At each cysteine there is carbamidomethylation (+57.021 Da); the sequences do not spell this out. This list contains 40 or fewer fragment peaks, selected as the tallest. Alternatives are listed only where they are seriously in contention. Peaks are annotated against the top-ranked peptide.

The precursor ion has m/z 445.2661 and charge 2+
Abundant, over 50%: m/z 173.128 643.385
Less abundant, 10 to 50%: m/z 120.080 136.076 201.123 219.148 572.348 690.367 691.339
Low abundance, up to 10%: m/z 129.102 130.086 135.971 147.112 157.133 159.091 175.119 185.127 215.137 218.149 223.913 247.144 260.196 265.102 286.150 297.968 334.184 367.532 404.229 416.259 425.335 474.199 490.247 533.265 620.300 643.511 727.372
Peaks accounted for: 175.119 [y1], 416.259 [y3], 572.348 [y5], 643.385 [y6], 247.144 [b2], 286.150 [y2-17], 219.148 [a2], 120.080 [imm. F]
Best hit: FVAGVIQR
Estimated confidence: 90%
Chemical formula: C41H68N12O10 | Precursor error: -0.5 ppm | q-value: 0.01 | From protein: V-type proton ATPase 116 kDa subunit a 1 (unc-32, P30628) | Protein positions: 206-213 | Protein's organism: Caenorhabditis elegans | Precursor neutral mass: 888.518 Da

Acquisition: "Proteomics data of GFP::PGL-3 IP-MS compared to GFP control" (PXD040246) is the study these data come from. Material from Caenorhabditis elegans was analysed. Sample details: material: embryos; treatment: heat stress (26 °C); extract: GFP-Trap immunoprecipitation. Digestion: trypsin. How were the spectra acquired? On Orbitrap Exploris 480, using HCD.